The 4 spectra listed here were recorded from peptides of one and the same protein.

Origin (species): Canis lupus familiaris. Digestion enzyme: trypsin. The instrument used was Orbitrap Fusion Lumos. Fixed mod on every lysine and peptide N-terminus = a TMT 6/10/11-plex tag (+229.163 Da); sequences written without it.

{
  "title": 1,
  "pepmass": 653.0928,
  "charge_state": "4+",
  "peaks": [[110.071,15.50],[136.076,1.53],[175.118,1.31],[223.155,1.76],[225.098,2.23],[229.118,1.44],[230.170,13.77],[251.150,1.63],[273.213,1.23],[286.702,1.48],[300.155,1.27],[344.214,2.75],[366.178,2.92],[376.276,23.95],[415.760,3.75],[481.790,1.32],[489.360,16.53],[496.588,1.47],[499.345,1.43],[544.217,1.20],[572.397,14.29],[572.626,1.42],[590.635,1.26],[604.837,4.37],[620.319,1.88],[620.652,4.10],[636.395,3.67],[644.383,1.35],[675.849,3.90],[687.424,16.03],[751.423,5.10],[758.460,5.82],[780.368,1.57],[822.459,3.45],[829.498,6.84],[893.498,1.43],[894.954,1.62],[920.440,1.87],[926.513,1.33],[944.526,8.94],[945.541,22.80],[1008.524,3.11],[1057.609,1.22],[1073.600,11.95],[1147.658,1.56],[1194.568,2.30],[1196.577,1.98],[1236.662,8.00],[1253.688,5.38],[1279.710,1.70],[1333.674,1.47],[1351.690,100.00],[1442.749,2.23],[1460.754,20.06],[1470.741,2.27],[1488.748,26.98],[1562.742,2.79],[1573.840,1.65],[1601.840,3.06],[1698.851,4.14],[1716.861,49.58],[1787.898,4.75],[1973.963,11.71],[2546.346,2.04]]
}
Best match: NKEDQYDHLDAADM(+15.99)LK (confidence 0.99)
Assignments: 1351.69 = b7, 1716.86 = b10, 1488.75 = b8, 376.28 = y1, 945.54 = b4, 1460.75 = a8, 489.36 = y2, 687.42 = y4-CH4SO, 110.07 = Imm-H, 572.40 = y3-CH4SO, 230.17 = intact tag, 1073.60 = b5, 1973.96 = b13, 944.53 = y7-CH4SO, 1236.66 = b6, 829.50 = y6-CH4SO, 758.46 = y5-CH4SO, 751.42 = y4, 1787.90 = b11, 1698.85 = b10-H2O, 620.65 = b12 3+ isotope, 415.76 = b3 2+, 636.40 = y3, 822.46 = y5, 1008.52 = y7, 1601.84 = b9, 366.18 = int(DHL), 344.21 = b1, 1470.74 = b8-H2O, 620.32 = b12 3+, 223.16 = int(HL-CO), 1573.84 = a9, 251.15 = int(HL), 136.08 = Imm-Y, 1333.67 = b7-H2O, 229.12 = int(LD), 893.50 = y6, 300.16 = int(LDA), 1057.61 = y8-CH4SO, 544.22 = int(QYDH)

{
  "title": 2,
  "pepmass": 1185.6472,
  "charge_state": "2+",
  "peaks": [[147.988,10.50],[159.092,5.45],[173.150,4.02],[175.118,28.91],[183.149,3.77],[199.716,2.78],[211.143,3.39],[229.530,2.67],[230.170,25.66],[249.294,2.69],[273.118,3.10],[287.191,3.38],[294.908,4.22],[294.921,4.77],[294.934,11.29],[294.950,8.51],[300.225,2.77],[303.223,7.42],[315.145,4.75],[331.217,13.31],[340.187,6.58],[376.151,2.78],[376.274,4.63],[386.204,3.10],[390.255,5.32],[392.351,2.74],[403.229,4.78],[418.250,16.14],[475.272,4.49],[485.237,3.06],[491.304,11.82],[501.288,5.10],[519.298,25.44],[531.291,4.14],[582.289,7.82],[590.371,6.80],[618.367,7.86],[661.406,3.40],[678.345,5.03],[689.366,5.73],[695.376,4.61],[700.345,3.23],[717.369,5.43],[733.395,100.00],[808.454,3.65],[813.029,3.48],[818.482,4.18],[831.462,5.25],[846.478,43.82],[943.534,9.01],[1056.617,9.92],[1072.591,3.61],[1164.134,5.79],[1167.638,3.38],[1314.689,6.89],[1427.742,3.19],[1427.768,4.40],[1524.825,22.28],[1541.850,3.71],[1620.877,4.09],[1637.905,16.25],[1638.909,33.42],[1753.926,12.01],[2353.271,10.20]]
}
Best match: TSTVDLPIENQLLWQIDR (confidence 0.99)
Assignments: 733.40 = b5, 846.48 = b6, 175.12 = y1, 230.17 = intact tag, 519.30 = b3, 1524.83 = y12, 1637.91 = y13, 418.25 = b2, 331.22 = b1, 491.30 = a3, 1056.62 = b8, 943.53 = b7, 618.37 = b4, 582.29 = int(PIENQ), 303.22 = a1, 1314.69 = y10, 590.37 = a4, 340.19 = int(PIE), 159.09 = Imm-W, 717.37 = y5, 390.26 = a2, 501.29 = b3-H2O, 403.23 = y3, 315.15 = int(WQ), 695.38 = int(PIENQL), 1427.77 = b11, 818.48 = a6, 531.29 = y4, 1620.88 = y13-NH3, 183.15 = int(LP-CO), 211.14 = int(LP), 1167.64 = b9-H2O, 700.35 = y5-NH3, 386.20 = y3-NH3, 273.12 = y2-NH3, 485.24 = int(IENQ)

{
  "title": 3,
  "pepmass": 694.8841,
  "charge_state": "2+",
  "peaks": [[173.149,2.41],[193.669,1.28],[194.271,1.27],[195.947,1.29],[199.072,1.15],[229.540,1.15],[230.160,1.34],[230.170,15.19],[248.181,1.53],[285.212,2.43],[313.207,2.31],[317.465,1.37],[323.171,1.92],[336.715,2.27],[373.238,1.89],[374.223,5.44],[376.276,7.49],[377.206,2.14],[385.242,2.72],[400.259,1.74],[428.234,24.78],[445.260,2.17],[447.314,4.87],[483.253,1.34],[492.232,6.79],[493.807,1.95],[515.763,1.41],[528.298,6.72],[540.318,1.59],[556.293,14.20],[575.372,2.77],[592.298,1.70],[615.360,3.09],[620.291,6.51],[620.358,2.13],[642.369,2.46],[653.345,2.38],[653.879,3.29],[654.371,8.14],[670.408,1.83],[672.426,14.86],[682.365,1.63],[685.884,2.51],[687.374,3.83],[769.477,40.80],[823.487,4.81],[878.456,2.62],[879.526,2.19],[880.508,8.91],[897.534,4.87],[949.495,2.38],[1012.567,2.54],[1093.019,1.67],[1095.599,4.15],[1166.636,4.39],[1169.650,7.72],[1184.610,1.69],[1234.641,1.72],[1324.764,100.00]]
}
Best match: M(+15.99)DQPPQAK (confidence 0.99)
Assignments: 769.48 = y5, 428.23 = b2-CH4SO, 230.17 = intact tag, 672.43 = y4, 556.29 = b3-CH4SO, 880.51 = y6-NH3, 376.28 = y1, 492.23 = b2, 620.29 = b3, 447.31 = y2, 897.53 = y6, 575.37 = y3, 385.24 = y5 2+, 878.46 = b6-CH4SO, 1012.57 = y7, 685.88 = prec-H2O 2+, 653.35 = b4-CH4SO, 949.50 = b7-CH4SO, 336.72 = y4 2+, 377.21 = b1, 323.17 = int(QPP), 592.30 = a3

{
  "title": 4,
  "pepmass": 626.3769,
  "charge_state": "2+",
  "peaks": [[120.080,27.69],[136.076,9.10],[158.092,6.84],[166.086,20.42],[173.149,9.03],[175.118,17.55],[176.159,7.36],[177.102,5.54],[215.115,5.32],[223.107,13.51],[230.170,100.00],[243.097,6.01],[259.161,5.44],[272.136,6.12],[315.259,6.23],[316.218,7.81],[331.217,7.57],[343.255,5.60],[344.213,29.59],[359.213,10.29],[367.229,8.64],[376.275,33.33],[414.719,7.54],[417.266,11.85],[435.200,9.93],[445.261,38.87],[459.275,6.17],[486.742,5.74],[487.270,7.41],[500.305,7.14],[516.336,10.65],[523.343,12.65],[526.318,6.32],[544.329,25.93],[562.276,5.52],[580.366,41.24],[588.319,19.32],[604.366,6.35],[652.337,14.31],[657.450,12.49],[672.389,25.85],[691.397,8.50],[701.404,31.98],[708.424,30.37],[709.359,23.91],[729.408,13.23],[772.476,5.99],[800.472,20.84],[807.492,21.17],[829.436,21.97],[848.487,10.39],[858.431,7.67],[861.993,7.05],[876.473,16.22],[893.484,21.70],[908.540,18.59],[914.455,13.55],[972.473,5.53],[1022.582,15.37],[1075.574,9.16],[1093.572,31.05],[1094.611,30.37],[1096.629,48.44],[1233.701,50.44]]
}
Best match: NTVQGFK (confidence 0.99)
Assignments: 230.17 = intact tag, 580.37 = y3, 445.26 = b2, 376.28 = y1, 708.42 = y4, 344.21 = b1, 120.08 = Imm-F, 544.33 = b3, 672.39 = b4, 807.49 = y5, 908.54 = y6, 876.47 = b6, 729.41 = b5, 523.34 = y2, 417.27 = a2, 516.34 = a3, 848.49 = a6, 691.40 = y4-NH3, 316.22 = a1, 526.32 = b3-H2O

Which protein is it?
Heat shock 70 kDa protein 4 (HSPA4, Q2TFN9).

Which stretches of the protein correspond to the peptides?
NTVQGFK (62-68), MDQPPQAK (561-568), TSTVDLPIENQLLWQIDR (574-591), NKEDQYDHLDAADMLK (718-733).

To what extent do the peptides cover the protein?
The covered part amounts to 49 of 840 residues (6%).